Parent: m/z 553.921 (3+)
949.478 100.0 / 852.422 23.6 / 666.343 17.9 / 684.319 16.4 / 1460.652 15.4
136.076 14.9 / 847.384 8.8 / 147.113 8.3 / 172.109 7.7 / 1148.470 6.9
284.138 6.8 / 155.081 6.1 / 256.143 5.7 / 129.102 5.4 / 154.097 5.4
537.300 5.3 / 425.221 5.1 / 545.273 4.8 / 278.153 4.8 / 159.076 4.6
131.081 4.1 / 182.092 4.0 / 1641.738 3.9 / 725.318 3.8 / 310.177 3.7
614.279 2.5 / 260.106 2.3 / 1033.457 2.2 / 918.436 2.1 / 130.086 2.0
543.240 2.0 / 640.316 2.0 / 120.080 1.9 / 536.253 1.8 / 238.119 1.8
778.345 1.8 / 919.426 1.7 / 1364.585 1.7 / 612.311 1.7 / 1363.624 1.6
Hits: {"QAPSKDDAYMQFMK": 0.99}
Modified residues: none; Chemical formula: C72H110N18O23S2; Theoretical neutral mass: 1658.7433 Da; Intensity explained: 36%; Cleavages seen: 8 of 13; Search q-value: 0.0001; Protein: WW domain-binding protein 11 (LOC113499707, A0A7E5W702); Protein positions: 517-530
Fragment annotation:
- Imm-F, 120.080
- y1-H2O+, 129.102
- y1-NH3+, 130.086
- Imm-Y, 136.076
- y1+, 147.113
- a2+, 172.109
- b2-H2O+, 182.092
- y2+, 278.153
- y3+, 425.221
- y4-NH3+, 536.253
- int(PSKDD), 543.240
- int(PSKDDA), 614.279
- y5+, 684.319
- b7-NH3+, 725.318
- y6+, 847.384
- y8+, 1033.457
- y9+, 1148.470
- b12-H2O+, 1364.585
- y12+, 1460.652

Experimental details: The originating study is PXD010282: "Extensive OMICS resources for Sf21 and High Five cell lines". Organisms in this study: Spodoptera frugiperda and Trichoplusia ni. Conditions of this sample: strain: High Five; material: cells; extract: tryptic peptides, high pH reversed-phase prefractionated; method: MaxQuant Andromeda peak list, HCD FTMS. The protease here was trypsin. Multiply charged fragments may be listed at their singly charged m/z, since the data were charge-deconvoluted.